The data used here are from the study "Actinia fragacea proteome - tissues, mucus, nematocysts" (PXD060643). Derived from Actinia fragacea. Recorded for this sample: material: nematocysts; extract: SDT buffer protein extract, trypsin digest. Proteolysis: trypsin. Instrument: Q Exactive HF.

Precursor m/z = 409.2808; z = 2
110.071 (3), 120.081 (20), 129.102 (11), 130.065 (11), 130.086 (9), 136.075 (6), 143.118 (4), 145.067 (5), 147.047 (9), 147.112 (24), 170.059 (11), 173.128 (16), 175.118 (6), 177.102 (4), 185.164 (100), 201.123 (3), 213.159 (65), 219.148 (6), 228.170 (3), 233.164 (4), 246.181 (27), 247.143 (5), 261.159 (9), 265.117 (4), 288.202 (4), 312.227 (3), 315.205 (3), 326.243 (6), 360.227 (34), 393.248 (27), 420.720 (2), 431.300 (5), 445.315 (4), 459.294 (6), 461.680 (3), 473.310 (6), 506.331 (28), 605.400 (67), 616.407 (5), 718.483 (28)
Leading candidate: VLVLFVK (99%)
PTMs: none
Calculated monoisotopic mass: 816.5473 Da
Error: -0.3 ppm
Cleavages seen: 6 of 6
Protein: Uncharacterized protein LOC116295210 (LOC116295210, A0A6P8HR35)
Residues: 4-10
Measured neutral mass: 816.547 Da
Peak assignments:
110.071 3 unknown
120.081 20 Imm-F
129.102 11 y1-H2O
130.065 11 unknown
130.086 9 y1-NH3
136.075 6 unknown
143.118 4 unknown
145.067 5 unknown
147.047 9 unknown
147.112 24 y1
170.059 11 unknown
173.128 16 unknown
175.118 6 unknown
177.102 4 unknown
185.164 100 a2
201.123 3 unknown
213.159 65 b2
219.148 6 FV-CO internal
228.170 3 y2-H2O
233.164 4 LF-CO internal
246.181 27 y2
247.143 5 FV internal
261.159 9 LF internal
265.117 4 unknown
288.202 4 unknown
312.227 3 b3
315.205 3 unknown
326.243 6 LVL internal
360.227 34 VLF internal
393.248 27 y3
420.720 2 unknown
431.300 5 unknown
445.315 4 unknown
459.294 6 VLFV internal
461.680 3 unknown
473.310 6 LVLF internal
506.331 28 y4
605.400 67 y5
616.407 5 unknown
718.483 28 y6